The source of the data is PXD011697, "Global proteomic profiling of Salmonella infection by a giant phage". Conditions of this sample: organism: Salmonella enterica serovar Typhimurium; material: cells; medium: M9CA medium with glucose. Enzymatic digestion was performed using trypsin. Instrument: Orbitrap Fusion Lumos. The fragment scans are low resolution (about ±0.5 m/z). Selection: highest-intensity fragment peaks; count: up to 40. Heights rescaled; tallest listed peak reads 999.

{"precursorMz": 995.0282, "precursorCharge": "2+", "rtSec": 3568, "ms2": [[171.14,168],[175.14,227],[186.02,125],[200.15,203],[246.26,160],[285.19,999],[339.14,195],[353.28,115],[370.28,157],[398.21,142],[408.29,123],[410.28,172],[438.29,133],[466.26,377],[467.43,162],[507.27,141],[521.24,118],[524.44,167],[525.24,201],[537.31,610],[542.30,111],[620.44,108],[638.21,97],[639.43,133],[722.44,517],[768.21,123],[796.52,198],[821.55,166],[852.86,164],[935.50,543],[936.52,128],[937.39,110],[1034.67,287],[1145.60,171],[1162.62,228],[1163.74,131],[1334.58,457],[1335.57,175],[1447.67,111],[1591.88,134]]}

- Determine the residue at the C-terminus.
  Residue: arginine (R).

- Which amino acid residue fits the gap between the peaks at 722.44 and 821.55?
  The difference is 99.11, which corresponds to valine (V), residue mass 99.07.

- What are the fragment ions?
  y1 (175.14); y2 (246.26); y4 (466.26); y5 (537.31); y6 (722.44); y7 (821.55); y8 (935.50); y9 (1034.67); y10 (1162.62); y11 2+ (639.43); y12 (1334.58); y13 (1447.67); y14 2+ (768.21); y15 (1591.88); y15 2+ (796.52); y16 2+ (852.86); b2 (171.14); b3 (285.19); b4 (398.21); b6 (542.30); y10-NH3 (1145.60); b5-NH3 (438.29); b6-H2O (524.44); b6-NH3 (525.24); a4 (370.28); y4 iso1 (467.43); y8 iso1 (936.52); y10 iso1 (1163.74); y12 iso1 (1335.57)

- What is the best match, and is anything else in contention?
  #1 VANLGSLGDQVNVK[Carbamidomethyl]AGYAR, 90%

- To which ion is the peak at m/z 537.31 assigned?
  The peak at m/z 537.31 comes from y5, that is, the last 5 residues (AGYAR), charge 1+.

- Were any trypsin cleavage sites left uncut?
  Zero.

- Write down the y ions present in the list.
  y1, y2, y4, y5, y6, y7, y8, y9, y10, y11, y12, y13, y14, y15 and y16.